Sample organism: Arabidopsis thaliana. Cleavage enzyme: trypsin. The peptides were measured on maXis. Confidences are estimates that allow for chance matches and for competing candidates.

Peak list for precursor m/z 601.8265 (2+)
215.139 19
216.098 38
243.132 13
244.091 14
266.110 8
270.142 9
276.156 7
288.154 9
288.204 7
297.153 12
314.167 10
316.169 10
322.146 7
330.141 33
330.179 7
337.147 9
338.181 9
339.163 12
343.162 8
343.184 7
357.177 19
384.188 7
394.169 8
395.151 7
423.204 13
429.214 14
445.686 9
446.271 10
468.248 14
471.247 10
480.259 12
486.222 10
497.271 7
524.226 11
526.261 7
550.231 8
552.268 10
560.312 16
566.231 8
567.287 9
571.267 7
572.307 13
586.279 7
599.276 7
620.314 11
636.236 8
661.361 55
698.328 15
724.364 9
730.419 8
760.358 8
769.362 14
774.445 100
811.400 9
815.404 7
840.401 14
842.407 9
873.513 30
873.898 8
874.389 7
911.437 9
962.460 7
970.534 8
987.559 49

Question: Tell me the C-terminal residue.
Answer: Arginine (R).

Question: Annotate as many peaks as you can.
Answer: 215.139 = int. IT; 216.098 = b2; 330.141 = b3; 330.179 = y3-NH3; 429.214 = b4; 446.271 = y4; 560.312 = y5; 661.361 = y6; 774.445 = y7; 873.513 = y8; 970.534 = y9-NH3; 987.559 = y9

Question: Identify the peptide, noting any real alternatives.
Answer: SQNVITNVTAR
Probability correct: 0.99
Next best: none

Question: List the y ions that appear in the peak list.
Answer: y4, y5, y6, y7, y8 and y9.

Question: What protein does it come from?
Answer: Protein HASTY 1 (HST1, Q0WP44), residues 1169 to 1179 (not unique: other genes encoding it, 4).

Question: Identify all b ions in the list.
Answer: b2, b3 and b4.

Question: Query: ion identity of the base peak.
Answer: For m/z 774.445, the assignment is y7: the last 7 residues (ITNVTAR), charge 1+.